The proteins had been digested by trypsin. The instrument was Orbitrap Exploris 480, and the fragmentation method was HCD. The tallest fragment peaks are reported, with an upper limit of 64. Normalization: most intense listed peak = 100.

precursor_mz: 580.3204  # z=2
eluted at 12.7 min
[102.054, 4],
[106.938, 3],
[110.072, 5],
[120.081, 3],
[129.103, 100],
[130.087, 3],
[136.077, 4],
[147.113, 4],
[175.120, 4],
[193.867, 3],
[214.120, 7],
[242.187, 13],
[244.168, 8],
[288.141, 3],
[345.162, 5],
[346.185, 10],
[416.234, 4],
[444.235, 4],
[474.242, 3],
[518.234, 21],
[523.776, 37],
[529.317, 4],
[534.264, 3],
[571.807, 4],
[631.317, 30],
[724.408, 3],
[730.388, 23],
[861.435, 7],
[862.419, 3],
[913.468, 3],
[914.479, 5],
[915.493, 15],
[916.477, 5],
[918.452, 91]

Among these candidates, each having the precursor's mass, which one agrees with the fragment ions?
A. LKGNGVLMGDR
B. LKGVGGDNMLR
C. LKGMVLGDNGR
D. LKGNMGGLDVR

C, namely LKGMVLGDNGR. Totals of matched b and y ions: 5 for A, 5 for B, 10 for C and 5 for D.

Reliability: 0.99
Matched peaks: 175.120: y1, 242.187: b2, 288.141: int(GMV), 346.185: y3, 416.234: int(KGMV), 518.234: y5, 523.776: y10^2, 529.317: b5, 571.807: precursor-NH3^2, 631.317: y6, 730.388: y7, 861.435: y8, 918.452: y9